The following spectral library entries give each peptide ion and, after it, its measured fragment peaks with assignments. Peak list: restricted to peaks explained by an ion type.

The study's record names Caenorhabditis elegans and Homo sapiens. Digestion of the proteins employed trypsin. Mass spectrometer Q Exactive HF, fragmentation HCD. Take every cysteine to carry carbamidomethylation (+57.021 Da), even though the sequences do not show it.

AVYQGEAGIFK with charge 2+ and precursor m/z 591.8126
[84.045,60] <imm E-18>; [84.081,47] <imm K-17>; [86.097,280] <imm L/I>
[101.072,86] <imm Q>; [102.055,51] <imm E>; [120.081,115] <imm F>
[129.066,22] <int(AG)>; [129.102,89] <y1-18>; [130.087,60] <y1-17>
[136.076,1000] <imm Y>; [143.118,539] <a2>; [147.113,143] <y1>
[171.113,233] <b2>; [242.150,37] <int(AGI)>; [258.109,32] <int(GEA)>
[276.171,33] <y2-18>; [292.130,141] <int(YQ)>; [294.181,206] <y2>
[315.131,62] <int(QGE)>; [334.177,20] <b3>; [407.265,28] <y3>
[416.219,60] <y8-18^2+>; [446.273,26] <y4-18>; [464.289,83] <y4>
[535.327,91] <y5>; [664.364,25] <y6>; [721.389,347] <y7>
[831.425,28] <y8-18>; [832.425,150] <y8-17>; [849.451,63] <y8>
[1012.514,112] <y9>
Certainty: 0.99

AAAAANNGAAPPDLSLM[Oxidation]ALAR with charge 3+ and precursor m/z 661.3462
[143.082,315] <b2>; [175.119,458] <y1>; [214.119,336] <b3>
[246.156,149] <y2>; [285.156,200] <b4>; [310.140,494] <int(PPD)>
[356.193,133] <b5>; [430.279,215] <y4>; [513.318,278] <y5-64>
[519.802,146] <y10-64^2+>; [551.800,176] <y10^2+>; [568.329,911] <y11-64^2+>
[577.314,278] <y5>; [600.327,1000] <y11^2+>; [624.273,264] <b8-17>
[626.403,177] <y6-64>; [641.299,181] <b8>; [690.395,144] <y6>
[695.311,279] <b9-17>; [712.331,131] <b9>; [713.435,306] <y7-64>
[766.349,196] <b10-17>; [777.432,349] <y7>; [783.377,155] <b10>
[826.517,184] <y8-64>; [890.507,150] <y8>; [941.545,183] <y9-64>
[1005.542,149] <y9>; [1038.595,551] <y10-64>; [1102.596,382] <y10>
[1135.653,303] <y11-64>; [1199.651,172] <y11>
Certainty: 0.99